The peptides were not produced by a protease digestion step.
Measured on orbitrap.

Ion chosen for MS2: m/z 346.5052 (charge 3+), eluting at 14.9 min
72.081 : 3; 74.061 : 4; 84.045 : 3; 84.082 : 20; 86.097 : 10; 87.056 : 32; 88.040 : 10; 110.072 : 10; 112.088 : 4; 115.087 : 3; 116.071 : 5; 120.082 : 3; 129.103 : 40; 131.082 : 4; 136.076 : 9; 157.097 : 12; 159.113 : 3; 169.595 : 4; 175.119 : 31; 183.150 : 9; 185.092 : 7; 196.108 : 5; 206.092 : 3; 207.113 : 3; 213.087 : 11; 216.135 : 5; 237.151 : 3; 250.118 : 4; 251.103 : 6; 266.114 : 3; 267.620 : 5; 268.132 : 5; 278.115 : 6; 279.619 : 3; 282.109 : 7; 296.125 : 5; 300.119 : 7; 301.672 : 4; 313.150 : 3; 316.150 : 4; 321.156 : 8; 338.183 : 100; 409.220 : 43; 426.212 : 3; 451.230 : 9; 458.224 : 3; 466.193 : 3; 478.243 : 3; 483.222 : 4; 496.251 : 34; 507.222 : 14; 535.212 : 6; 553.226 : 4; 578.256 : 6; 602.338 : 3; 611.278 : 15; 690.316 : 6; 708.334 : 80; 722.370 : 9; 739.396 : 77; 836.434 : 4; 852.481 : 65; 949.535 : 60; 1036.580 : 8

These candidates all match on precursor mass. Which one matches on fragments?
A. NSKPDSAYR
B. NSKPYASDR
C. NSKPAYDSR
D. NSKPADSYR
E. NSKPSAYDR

Chosen: A (NSKPDSAYR).

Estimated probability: 0.99
Fragment annotation:
| m/z | ion |
|---|---|
| 84.082 | imm(K-NH3) |
| 87.056 | a1 |
| 88.040 | imm(D) |
| 112.088 | imm(R-NH3) |
| 136.076 | imm(Y) |
| 169.595 | y2++ |
| 175.119 | y1 |
| 185.092 | PD-CO internal |
| 213.087 | PD internal |
| 216.135 | SK internal |
| 282.109 | PDS-H2O internal |
| 300.119 | PDS internal |
| 313.150 | b3-NH3 |
| 321.156 | y2-NH3 |
| 338.183 | y2 |
| 409.220 | y3 |
| 478.243 | y4-H2O |
| 496.251 | y4 |
| 611.278 | y5 |
| 690.316 | y6-H2O |
| 708.334 | y6 |
| 836.434 | y7 |